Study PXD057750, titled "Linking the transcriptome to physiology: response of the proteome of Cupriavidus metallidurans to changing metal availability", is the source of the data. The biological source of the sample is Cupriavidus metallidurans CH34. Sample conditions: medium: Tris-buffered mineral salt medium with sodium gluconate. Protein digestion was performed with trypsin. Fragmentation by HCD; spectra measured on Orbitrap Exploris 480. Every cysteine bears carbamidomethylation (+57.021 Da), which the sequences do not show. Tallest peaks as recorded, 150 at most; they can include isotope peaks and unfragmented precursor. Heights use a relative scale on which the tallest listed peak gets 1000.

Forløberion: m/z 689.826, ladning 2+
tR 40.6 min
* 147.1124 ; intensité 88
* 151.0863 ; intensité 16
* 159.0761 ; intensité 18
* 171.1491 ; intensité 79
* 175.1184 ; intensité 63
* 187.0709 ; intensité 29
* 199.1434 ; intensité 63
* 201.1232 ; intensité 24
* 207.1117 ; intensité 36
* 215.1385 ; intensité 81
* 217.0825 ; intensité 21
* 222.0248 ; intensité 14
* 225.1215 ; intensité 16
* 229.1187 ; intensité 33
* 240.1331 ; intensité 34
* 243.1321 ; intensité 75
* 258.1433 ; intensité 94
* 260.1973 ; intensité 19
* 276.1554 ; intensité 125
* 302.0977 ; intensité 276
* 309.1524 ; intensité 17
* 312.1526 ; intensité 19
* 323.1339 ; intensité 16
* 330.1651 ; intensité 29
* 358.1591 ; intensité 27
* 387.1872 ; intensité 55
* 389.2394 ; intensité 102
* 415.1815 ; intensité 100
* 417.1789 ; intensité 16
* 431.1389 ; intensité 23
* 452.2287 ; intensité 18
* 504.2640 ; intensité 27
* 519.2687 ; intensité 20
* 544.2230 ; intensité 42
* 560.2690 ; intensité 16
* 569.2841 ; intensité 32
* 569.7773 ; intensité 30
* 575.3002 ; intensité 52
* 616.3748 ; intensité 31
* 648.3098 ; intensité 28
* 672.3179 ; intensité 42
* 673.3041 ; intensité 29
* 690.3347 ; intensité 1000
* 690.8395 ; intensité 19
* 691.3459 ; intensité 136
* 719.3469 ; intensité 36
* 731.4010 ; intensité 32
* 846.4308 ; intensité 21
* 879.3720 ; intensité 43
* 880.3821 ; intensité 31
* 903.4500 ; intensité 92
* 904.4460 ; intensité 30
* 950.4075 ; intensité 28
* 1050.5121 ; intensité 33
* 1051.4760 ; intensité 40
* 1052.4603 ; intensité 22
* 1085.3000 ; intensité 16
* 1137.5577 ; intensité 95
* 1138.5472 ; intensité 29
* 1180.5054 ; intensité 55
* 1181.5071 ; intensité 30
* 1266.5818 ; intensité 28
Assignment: VVETACAEMAAAR 0.99
Modified residues: only the fixed ones; From protein: Transcriptional regulator, GntR-family (Rmet_1141, Q1LP99); Organism: Cupriavidus metallidurans; Residues the ladder does not order: E3-T4, M9-A12
Ion assignments:
- a2+, 171.15
- y1+, 175.12
- b2+, 199.14
- y5+, 519.27
- y6+, 648.31
- y7+, 719.35
- y8+, 879.37
- y8+ 13C, 880.38
- y9+, 950.41
- y11+, 1180.51
- y11+ 13C, 1181.51